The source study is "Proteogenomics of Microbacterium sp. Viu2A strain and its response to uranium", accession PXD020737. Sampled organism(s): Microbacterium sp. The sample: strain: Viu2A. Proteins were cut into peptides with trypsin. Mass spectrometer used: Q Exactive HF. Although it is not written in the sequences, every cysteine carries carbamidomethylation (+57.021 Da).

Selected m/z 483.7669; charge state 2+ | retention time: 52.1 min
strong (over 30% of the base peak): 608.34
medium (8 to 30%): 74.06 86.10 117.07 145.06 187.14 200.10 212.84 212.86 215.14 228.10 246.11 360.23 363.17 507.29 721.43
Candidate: SGTLTFNVK
Conf.: 0.99
PTMs: none
Elemental formula: C43H71N11O14
Calculated monoisotopic mass: 965.5182 Da
Precursor error: +1.1 ppm
Bonds covered: 5 of 8
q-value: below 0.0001
Order not shown by the fragments: S1-G2, N7-K9
Labelled peaks:
mz,ion
74.06,T immonium
86.10,L/I immonium
117.07,a2
145.06,b2
187.14,internal-TL-CO
215.14,internal-TL
228.10,b3-H2O
246.11,b3
360.23,y3
363.17,internal-TFN
507.29,y4
608.34,y5
721.43,y6